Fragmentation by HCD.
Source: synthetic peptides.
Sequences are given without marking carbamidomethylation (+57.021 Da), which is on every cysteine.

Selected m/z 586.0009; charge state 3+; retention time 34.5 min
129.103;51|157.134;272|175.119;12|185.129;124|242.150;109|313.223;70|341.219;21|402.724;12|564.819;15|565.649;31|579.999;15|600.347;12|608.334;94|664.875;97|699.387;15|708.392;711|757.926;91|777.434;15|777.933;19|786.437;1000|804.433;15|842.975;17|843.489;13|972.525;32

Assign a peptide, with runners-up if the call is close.
ALGVSLSRPAPQIQYR
Certainty: firm, 99%

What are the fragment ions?
157.134 is a2, 175.119 is y1, 185.129 is b2, 242.150 is b3, 313.223 is a4, 341.219 is b4, 402.724 is y6++, 564.819 is y9++, 579.999 is p-H2O+++, 608.334 is y10++, 664.875 is y11++, 699.387 is y12-H2O++, 708.392 is y12++, 757.926 is y13++, 777.434 is y14-H2O++, 777.933 is y14-H2O++ 13C, 786.437 is y14++, 804.433 is y6, 842.975 is y15++, 972.525 is y8